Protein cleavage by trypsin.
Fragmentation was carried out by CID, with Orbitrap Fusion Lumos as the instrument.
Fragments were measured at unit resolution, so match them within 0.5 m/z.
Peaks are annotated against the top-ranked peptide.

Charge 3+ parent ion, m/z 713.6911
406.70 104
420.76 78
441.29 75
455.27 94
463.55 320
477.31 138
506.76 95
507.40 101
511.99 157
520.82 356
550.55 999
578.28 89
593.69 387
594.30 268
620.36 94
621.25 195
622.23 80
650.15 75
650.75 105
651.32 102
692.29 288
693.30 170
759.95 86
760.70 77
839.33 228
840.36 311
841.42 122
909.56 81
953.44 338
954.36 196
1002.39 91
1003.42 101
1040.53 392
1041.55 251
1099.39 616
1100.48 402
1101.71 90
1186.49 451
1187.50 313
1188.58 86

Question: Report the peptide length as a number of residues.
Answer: Residue count: 16.

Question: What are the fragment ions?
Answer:
* 420.76 = b5(2+)
* 477.31 = b6(2+)
* 520.82 = b7(2+)
* 550.55 = y9(2+)
* 593.69 = y10(2+)
* 620.36 = b3
* 621.25 = y5
* 622.23 = y5 13C
* 650.15 = y11(2+)
* 651.32 = b9(2+)
* 692.29 = y6
* 693.30 = y6 13C
* 759.95 = b11(2+)
* 839.33 = y7
* 840.36 = b5
* 841.42 = b5 13C
* 909.56 = b14-H2O(2+)
* 953.44 = b6
* 954.36 = b6 13C
* 1002.39 = y8
* 1040.53 = b7
* 1041.55 = b7 13C
* 1099.39 = y9
* 1100.48 = y9 13C
* 1186.49 = y10
* 1187.50 = y10 13C

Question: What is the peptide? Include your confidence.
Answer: FDK(+229.16)GYISPYFATDTER
Confidence: 99%

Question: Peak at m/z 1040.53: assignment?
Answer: The ion at m/z 1040.53 is b7, corresponding to the first 7 residues (FDKGYIS), charge 1+.

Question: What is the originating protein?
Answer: Chaperonin GroEL (groEL, B1X3Z7), residues 194 to 209; the same sequence is also encoded elsewhere (other genes: 1).

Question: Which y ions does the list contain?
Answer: y5, y6, y7, y8, y9, y10 and y11.

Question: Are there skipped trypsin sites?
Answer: Cleavage was missed after K3, for a total of 1.